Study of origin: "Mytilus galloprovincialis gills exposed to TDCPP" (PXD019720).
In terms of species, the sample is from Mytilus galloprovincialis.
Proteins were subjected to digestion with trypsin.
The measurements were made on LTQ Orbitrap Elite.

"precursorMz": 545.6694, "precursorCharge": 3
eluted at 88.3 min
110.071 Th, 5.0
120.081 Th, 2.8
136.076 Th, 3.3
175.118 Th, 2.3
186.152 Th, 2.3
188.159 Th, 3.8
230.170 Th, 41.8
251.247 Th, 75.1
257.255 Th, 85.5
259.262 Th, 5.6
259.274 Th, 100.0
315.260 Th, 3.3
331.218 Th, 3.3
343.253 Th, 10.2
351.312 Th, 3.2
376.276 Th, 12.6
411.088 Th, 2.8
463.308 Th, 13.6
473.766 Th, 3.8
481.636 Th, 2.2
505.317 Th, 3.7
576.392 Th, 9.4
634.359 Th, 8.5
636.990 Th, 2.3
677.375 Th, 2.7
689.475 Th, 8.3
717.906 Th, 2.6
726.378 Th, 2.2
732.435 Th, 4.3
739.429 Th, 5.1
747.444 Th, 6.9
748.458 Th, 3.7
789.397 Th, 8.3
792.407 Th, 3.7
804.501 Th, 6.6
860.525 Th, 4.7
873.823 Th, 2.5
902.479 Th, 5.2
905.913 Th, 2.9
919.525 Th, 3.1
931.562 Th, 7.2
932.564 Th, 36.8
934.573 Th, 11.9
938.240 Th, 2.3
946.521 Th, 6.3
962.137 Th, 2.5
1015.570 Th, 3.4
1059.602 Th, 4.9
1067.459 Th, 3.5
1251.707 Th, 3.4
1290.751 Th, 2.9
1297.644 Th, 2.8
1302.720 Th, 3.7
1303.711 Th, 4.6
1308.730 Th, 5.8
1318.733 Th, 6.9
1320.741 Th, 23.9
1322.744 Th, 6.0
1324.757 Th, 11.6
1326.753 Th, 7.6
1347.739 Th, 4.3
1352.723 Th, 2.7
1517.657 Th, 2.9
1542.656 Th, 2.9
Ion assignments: y1 +K[TMT6plex] at 376.28, y2 +S at 463.31, y3 +I at 576.39, y4 +L at 689.48, y5 +D at 804.50, y6 +D at 919.53, b4 at 946.52, b4 2+ at 473.77, b5 +L at 1059.60, a1 at 331.22, intact tag at 230.17
Assignment: [TMT6plex]-EK[TMT6plex]DDLISK[TMT6plex] (good)
Modified residues: a TMT 6/10/11-plex tag on the N-terminus, a TMT 6/10/11-plex tag on K2 and a TMT 6/10/11-plex tag on K8; Share of listed intensity explained: 17%; Bonds covered: 6 of 7; From protein: Golgin subfamily B member 1 (MGAL_10B045670, A0A8B6HSS0); Observed mass: 1633.986 Da; Residues whose order the peaks leave open: E1-K2